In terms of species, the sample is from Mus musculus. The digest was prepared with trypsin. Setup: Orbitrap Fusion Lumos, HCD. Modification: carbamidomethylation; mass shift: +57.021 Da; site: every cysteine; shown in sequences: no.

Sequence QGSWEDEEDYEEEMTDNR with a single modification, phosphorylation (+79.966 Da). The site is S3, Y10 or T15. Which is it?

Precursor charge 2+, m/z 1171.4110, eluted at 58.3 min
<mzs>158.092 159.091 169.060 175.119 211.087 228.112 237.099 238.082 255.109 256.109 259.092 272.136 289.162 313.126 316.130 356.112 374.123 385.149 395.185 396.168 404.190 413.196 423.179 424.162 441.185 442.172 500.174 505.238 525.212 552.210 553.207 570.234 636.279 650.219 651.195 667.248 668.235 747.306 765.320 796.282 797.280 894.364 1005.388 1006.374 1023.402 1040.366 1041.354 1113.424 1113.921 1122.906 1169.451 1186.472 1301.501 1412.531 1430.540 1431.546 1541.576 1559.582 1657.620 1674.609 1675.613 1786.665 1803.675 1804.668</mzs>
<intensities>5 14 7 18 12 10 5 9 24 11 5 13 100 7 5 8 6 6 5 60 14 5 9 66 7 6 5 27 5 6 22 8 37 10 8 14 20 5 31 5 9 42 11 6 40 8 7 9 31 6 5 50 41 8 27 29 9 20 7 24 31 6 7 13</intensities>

Answer: S3 (QGS[Phospho]WEDEEDYEEEMTDNR). For y(9) at 1186.472, y(10) at 1301.501 and y(11) at 1430.540, S3 gives a match and placement on Y10 gives none. The signal assigned to y(7) at 894.364, y(9) at 1186.472 and y(10) at 1301.501 is compatible with S3 and not with T15.

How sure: firm, 99%
Annotated peaks: y(1) +R at 175.119, y(2) +N at 289.162, y(3) +D at 404.190, y(4) +T at 505.238, y(5) +M at 636.279, y(6) +E at 765.320, y(7) +E at 894.364, y(8) +E at 1023.402, y(9) +Y at 1186.472, y(10) +D at 1301.501, y(11) +E at 1430.540, y(12) +E at 1559.582, y(13) +D at 1674.609, y(2)-17 at 272.136, y(6)-18 at 747.306, y(8)-18 at 1005.388, y(8)-17 at 1006.374, y(9)-17 at 1169.451, y(11)-18 at 1412.531, y(12)-18 at 1541.576, b(2)-17 at 169.060, b(3)-98 at 255.109, b(4)-98 at 441.185, b(5)-98 at 570.234, a(2) at 158.092, internal EE at 259.092, internal WE at 316.130, internal EDE-18 at 356.112, internal EDE at 374.123, imm. W at 159.091, y(11) isotope at 1431.546, y(13) isotope at 1675.613